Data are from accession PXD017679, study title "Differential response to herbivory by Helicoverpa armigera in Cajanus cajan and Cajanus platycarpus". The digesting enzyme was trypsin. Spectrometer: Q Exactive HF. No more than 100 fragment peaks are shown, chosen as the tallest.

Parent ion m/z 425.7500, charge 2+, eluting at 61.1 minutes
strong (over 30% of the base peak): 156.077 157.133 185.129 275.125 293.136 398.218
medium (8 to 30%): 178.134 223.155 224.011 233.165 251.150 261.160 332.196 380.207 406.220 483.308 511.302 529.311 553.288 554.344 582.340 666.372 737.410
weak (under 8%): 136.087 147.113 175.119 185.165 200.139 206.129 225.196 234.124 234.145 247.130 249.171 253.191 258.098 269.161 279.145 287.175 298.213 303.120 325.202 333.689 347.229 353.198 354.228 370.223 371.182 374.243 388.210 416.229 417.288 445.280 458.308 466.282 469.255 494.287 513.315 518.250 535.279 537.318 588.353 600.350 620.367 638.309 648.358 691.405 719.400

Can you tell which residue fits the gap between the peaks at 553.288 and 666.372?
Difference 113.084, in line with leucine or isoleucine (L/I) (residue mass 113.084).

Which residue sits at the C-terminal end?
That is histidine (H).

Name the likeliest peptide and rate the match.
{"LALFLHH": "95%", "LAIFLHH": "5%"}

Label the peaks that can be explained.
y1 at 156.077, y2 at 293.136, y3 at 406.220, y4 at 553.288, y5 at 666.372, y5 2+ at 333.689, y6 at 737.410, b2 at 185.129, b3 at 298.213, b4 at 445.280, y2-H2O at 275.125, y3-H2O at 388.210, y4-H2O at 535.279, a2 at 157.133, a4 at 417.288, int LH-CO at 223.155, int LF-CO at 233.165, int LH at 251.150, int LF at 261.160, int ALF at 332.196, int LFL at 374.243, int FLH at 398.218, int LFLH at 511.302

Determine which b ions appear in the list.
b2, b3 and b4.

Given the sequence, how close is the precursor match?
Error in ppm: -0.8 (calculated m/z 425.7503).

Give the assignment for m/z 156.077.
Identity of m/z 156.077: y1 - the last residue (H), charge 1+.

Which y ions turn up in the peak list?
y1, y2, y3, y4, y5 and y6.